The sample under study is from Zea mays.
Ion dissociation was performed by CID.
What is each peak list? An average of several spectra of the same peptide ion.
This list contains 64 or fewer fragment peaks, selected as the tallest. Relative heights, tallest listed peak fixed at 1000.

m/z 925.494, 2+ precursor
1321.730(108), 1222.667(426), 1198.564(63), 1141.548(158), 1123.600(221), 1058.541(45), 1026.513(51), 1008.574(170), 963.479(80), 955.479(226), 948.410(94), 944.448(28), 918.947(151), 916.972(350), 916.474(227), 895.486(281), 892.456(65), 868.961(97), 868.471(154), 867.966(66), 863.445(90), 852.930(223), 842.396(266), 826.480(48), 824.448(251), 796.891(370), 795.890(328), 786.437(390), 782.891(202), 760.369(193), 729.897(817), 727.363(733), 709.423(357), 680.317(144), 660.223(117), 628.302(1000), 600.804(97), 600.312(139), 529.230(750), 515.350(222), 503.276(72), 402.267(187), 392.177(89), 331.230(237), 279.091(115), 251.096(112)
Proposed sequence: DYIHVVDLADGHIAALK (confidence 99%)
Chemical formula: C84H132N22O25
Monoisotopic mass: 1848.9734 Da
Bonds covered: 15 of 16
Residues whose order the peaks leave open: L16-K17
Labelled peaks:
251.096: a2
279.091: b2
331.230: y3
392.177: b3
402.267: y4
515.350: y5
529.230: b4
600.312: a5
628.302: b5
709.423: y7
727.363: b6
729.897: y14^2
760.369: b14^2
786.437: y15^2
795.890: b15^2
824.448: y8
842.396: b7
867.966: y16^2
895.486: y9
916.474: precursor-18^2
916.972: precursor-17^2
955.479: b8
1008.574: y10
1026.513: b9
1123.600: y11
1141.548: b10
1198.564: b11
1222.667: y12
1321.730: y13